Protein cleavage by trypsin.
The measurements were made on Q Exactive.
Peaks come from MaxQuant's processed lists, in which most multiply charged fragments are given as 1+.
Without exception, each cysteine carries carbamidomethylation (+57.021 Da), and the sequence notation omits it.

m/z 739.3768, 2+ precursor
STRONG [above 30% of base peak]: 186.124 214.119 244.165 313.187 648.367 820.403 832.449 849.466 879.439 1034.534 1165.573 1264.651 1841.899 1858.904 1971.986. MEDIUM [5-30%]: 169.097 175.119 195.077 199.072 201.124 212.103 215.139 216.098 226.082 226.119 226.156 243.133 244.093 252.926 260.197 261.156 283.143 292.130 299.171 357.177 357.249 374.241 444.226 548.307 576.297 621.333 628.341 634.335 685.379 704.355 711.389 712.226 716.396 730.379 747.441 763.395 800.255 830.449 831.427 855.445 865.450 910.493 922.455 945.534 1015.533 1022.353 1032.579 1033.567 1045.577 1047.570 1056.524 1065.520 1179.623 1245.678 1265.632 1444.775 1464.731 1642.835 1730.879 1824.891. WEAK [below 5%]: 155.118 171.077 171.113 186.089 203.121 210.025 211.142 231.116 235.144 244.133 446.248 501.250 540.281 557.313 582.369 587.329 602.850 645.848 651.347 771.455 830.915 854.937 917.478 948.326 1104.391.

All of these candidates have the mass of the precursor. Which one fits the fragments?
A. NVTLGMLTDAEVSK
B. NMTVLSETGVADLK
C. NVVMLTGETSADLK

Choice C (NVVMLTGETSADLK). Counting the matched b and y ions gives 3 for A, 2 for B and 10 for C.

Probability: 0.90
What each peak is:
ion	m/z
y2	260.197
y6	634.335
y8	820.403
y10	1034.534
y11	1165.573
y12	1264.651
b2	214.119
b3	313.187
b4	444.226
b5	557.313
b5-NH3	540.281
a2	186.124
parent-H2O(2+)	730.379